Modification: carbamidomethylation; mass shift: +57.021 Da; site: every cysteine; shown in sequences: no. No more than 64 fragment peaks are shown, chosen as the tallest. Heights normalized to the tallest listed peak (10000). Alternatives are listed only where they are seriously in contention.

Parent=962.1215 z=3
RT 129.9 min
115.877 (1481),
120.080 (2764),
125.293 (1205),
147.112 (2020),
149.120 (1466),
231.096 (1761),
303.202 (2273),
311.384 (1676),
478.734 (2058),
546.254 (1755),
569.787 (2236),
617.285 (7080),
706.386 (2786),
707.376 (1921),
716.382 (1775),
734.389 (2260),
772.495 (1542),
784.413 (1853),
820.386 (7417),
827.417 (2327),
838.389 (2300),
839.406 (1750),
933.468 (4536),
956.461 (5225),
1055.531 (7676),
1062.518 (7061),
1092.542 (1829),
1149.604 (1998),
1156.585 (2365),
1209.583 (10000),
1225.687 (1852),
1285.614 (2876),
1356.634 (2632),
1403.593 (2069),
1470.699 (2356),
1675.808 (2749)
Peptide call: HFFNAPLEVTEENFFEICDELGVK (confident)
Modified residues: only the fixed ones
Formula: C132H190N30O41S
Monoisotopic mass: 2883.3425 Da
Backbone bonds with an ion: 15 of 23
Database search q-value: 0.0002
Specificity: one end was not made by the enzyme
Residues the ladder does not order: H1-N4, P6-L7, C18-L21, G22-V23
Marked peaks: 1209.583 is y10, 1055.531 is b9, 820.386 is y7, 617.285 is b5, 1062.518 is y9, 956.461 is b8, 933.468 is y8, 1285.614 is b11, 120.080 is F immonium, 1356.634 is y11, 1156.585 is b10, 1470.699 is y12, 827.417 is b7, 838.389 is b14(2+), 303.202 is y3, 569.787 is b10-18(2+), 478.734 is b8(2+), 147.112 is y1, 231.096 is int(TE), 546.254 is b4

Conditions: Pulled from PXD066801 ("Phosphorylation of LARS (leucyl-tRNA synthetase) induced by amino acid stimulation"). The sample is from Homo sapiens. Recorded for this sample: strain: HEK293T; material: cells; genotype: overexpression of FLAG-tagged LARS; extract: anti-FLAG affinity purification, in-gel digest of LARS band. Enzymatic digestion was performed using trypsin. The peptides were measured on Orbitrap Eclipse.